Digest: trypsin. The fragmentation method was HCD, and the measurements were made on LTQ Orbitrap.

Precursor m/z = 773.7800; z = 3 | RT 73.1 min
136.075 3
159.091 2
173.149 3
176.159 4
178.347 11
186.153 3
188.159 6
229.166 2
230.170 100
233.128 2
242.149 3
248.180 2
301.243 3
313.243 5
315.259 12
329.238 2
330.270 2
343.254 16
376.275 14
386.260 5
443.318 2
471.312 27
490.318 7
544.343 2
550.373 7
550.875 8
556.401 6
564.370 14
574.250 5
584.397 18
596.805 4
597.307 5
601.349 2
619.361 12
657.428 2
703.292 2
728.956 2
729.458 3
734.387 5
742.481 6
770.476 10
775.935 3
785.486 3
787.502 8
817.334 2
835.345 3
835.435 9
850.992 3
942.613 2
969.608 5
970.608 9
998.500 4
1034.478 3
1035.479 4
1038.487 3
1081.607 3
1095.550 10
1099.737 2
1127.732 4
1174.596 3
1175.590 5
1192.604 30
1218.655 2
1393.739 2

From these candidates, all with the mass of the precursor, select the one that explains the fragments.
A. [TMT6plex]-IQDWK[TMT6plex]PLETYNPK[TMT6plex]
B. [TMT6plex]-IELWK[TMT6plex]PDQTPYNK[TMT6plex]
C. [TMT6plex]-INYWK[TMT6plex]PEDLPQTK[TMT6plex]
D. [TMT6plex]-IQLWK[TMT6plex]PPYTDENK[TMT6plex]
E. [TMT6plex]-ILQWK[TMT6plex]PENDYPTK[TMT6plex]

Answer: D

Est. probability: 99%
Fragment assignments: y1 = 376.275, y2 = 490.318, y3 = 619.361, y4 = 734.387, y5 = 835.435, y6 = 998.500, y7 = 1095.550, y8 = 1192.604, y8 2+ = 596.805, b1 = 343.254, b2 = 471.312, b3 = 584.397, b4 = 770.476, b5 = 1127.732, b5 2+ = 564.370, b10 2+ = 850.992, y3-H2O = 601.349, y8-H2O = 1174.596, a1 = 315.259, a2 = 443.318, a3 = 556.401, a4 = 742.481, a5 = 1099.737, int. QL = 242.149, int. WK[TMT6plex] = 544.343, int. PPYTD = 574.250, int. LWK[TMT6plex] = 657.428, int. PPYTDE = 703.292, int. QLWK[TMT6plex] = 785.486, immonium Y = 136.075, immonium W = 159.091, whole tag = 230.170, y8 2+ M+1 = 597.307, y8-H2O M+1 = 1175.590